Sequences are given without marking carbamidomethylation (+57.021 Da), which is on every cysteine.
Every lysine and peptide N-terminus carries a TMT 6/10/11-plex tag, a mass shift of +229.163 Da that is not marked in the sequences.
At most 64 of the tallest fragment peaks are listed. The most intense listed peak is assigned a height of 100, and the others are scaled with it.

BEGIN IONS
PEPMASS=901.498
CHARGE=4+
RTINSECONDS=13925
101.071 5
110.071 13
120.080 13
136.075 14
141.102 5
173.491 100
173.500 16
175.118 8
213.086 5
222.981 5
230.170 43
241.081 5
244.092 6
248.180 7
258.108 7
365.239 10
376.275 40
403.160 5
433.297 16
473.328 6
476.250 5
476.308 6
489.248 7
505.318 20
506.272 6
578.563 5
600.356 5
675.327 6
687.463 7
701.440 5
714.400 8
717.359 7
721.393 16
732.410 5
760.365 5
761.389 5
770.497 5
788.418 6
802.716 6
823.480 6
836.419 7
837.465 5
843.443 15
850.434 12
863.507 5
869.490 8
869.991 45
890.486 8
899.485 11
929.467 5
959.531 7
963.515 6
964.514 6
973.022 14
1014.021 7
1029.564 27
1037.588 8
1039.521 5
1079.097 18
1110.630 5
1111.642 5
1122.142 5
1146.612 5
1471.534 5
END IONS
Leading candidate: QELNEPPKQSTSFLVLQEILESEEK
Probability correct: 99%
Chemical formula: C152[13C]12H267N34[15N]3O52 | Share of listed intensity explained: 37%
Peak assignments: Q immonium = 101.071, F immonium = 120.080, cleaved tag = 230.170, y1 = 376.275, y2 = 505.318, b3 = 600.356, b4 = 714.400, y4 = 721.393, b5 = 843.443, y5 = 850.434, b12-H2O++ = 890.486, b12++ = 899.485, y6 = 963.515, b13-NH3++ = 964.514, b13++ = 973.022, b14++ = 1029.564, b15++ = 1079.097

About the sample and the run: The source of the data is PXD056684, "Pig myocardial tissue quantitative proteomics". The sample is from Sus scrofa domesticus. Sample conditions: strain: Large White; material: myocardial tissue. Proteolytic enzyme: trypsin. Spectra were acquired by HCD fragmentation; the instrument was Orbitrap Fusion.